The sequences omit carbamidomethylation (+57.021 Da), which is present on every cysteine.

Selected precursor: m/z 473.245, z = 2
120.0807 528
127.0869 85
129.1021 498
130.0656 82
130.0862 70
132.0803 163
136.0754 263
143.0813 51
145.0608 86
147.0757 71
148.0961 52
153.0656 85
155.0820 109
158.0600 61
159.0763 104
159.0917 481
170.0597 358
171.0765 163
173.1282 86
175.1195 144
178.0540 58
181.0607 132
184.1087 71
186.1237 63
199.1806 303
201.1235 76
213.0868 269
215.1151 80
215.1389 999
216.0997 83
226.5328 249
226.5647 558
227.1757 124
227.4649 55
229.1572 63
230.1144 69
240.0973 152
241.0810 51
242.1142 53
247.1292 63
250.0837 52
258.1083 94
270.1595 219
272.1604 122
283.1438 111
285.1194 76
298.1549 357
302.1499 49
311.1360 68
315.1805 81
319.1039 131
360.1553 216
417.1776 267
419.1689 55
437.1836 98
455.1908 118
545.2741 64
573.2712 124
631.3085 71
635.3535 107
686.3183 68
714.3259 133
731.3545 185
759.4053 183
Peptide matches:
- WKPDFGPV	90%
PTMs: none
Molecular formula: C47H64N10O11
Monoisotopic mass: 944.4756 Da
Backbone bonds with an ion: 4 of 7
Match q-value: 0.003
Protein match: glutamate formimidoyltransferase (ftcD, A0ABX5QQN5)
Measured neutral mass: 944.475 Da
Termini: one end was not made by the enzyme
Identified fragments:
120.0807 528 imm F
127.0869 85 ?
129.1021 498 ?
130.0656 82 ?
130.0862 70 ?
132.0803 163 ?
136.0754 263 ?
143.0813 51 ?
145.0608 86 ?
147.0757 71 ?
148.0961 52 ?
153.0656 85 ?
155.0820 109 ?
158.0600 61 ?
159.0763 104 ?
159.0917 481 imm W
170.0597 358 ?
171.0765 163 ?
173.1282 86 ?
175.1195 144 ?
178.0540 58 ?
181.0607 132 ?
184.1087 71 ?
186.1237 63 ?
199.1806 303 ?
201.1235 76 ?
213.0868 269 ?
215.1151 80 ?
215.1389 999 y2
216.0997 83 ?
226.5328 249 ?
226.5647 558 ?
227.1757 124 ?
227.4649 55 ?
229.1572 63 ?
230.1144 69 ?
240.0973 152 ?
241.0810 51 ?
242.1142 53 ?
247.1292 63 ?
250.0837 52 ?
258.1083 94 ?
270.1595 219 ?
272.1604 122 y3
283.1438 111 ?
285.1194 76 ?
298.1549 357 b2-NH3
302.1499 49 internal FGP
311.1360 68 ?
315.1805 81 b2
319.1039 131 ?
360.1553 216 internal PDF
417.1776 267 internal PDFG
419.1689 55 ?
437.1836 98 ?
455.1908 118 ?
545.2741 64 ?
573.2712 124 ?
631.3085 71 y6
635.3535 107 ?
686.3183 68 ?
714.3259 133 b6-NH3
731.3545 185 b6
759.4053 183 y7

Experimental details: Organism of origin: Fervidobacterium changbaicum. Recorded for this sample: strain: CBS-1; genome: CP026721. Peptides were generated by digestion with trypsin. Mass spectrometer used: Orbitrap Exploris 480.